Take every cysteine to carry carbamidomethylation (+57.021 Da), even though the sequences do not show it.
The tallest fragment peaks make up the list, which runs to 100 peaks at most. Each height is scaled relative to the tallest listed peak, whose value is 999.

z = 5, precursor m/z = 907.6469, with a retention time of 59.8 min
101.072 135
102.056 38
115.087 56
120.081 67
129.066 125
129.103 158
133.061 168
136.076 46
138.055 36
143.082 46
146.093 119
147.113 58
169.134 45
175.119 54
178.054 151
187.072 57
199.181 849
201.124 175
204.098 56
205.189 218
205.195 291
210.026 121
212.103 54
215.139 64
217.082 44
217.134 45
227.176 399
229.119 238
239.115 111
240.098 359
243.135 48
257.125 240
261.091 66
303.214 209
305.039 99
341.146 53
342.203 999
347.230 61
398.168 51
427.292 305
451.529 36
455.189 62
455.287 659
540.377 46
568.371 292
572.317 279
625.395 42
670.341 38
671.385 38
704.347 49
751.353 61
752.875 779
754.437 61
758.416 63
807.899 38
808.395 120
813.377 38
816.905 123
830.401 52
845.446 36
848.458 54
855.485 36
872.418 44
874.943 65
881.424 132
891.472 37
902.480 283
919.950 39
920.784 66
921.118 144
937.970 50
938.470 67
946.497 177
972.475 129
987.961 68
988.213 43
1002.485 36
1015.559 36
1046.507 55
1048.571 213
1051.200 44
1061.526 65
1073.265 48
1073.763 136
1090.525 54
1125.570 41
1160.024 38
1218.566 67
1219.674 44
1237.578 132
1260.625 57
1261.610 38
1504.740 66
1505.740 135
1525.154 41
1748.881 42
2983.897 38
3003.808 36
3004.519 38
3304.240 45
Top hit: [+43.0058]-NEKILDILGETCKSEPVKEESSELEQPFAQDTSSVGPDRK picked at isotope +1
How sure: 0.65
Other contenders: [+43.0058]-N[+0.9840]EKILDILGETCKSEPVKEESSELEQPFAQDTSSVGPDRK (prob. 0.20)
A deamidated peptide is hard to tell from a heavier isotope of the unmodified one.
Precursor neutral mass: 4533.198 Da (M+1 peak)
Marked peaks, assuming the first:
| m/z | ion |
|---|---|
| 147.113 | y1 |
| 303.214 | y2 |
| 572.317 | y5 |
| 671.385 | y6 |
| 758.416 | y7 |
| 845.446 | y8 |
| 946.497 | y9 |
| 1061.526 | y10 |
| 1260.625 | y12 |
| 704.347 | y13++ |
| 1504.740 | y14 |
| 752.875 | y14++ |
| 816.905 | y15++ |
| 881.424 | y16++ |
| 937.970 | y17++ |
| 1002.485 | y18++ |
| 1218.566 | y22++ |
| 920.784 | y25+++ |
| 129.103 | y1-H2O |
| 807.899 | y15-H2O++ |
| 808.395 | y15-NH3++ |
| 872.418 | y16-H2O++ |
| 398.168 | b3-NH3 |
| 342.203 | int(ILD) |
| 455.287 | int(ILDI) |
| 670.341 | int(PVKEES) |
| 101.072 | Imm-Q |
| 102.056 | Imm-E |
| 120.081 | Imm-F |
| 921.118 | y25+++ iso1 |
| 938.470 | y17++ iso1 |
| 1505.740 | y14 iso1 |

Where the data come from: This sample is of Homo sapiens origin. Sample details: strain: U2OS; material: cells; method: Q Exactive HF; fraction: F2. For these spectra the fragmentation method was HCD.